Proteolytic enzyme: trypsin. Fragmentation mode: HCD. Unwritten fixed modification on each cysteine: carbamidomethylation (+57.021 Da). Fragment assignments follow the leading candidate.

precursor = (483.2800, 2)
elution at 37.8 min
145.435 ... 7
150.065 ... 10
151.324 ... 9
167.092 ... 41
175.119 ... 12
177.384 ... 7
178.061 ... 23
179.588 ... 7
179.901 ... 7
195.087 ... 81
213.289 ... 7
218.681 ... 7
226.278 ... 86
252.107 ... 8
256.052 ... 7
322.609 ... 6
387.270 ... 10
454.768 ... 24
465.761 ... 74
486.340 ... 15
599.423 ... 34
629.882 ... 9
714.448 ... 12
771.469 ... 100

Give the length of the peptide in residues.
The peptide has 9 residues.

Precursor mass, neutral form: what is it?
The expression (m/z − 1.00728) × 2 evaluates to 964.545 Da.

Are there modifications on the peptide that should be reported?
No, nothing to report.

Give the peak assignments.
175.119 [y1] | 387.270 [y3] | 486.340 [y4] | 599.423 [y5] | 714.448 [y6] | 771.469 [y7] | 454.768 [y8++] | 195.087 [b2] | 252.107 [b3] | 167.092 [a2]

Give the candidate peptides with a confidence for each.
GHGDLVLVR
Match confidence: near certain, 99%
Alternative assignments: none

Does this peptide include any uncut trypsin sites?
There are none.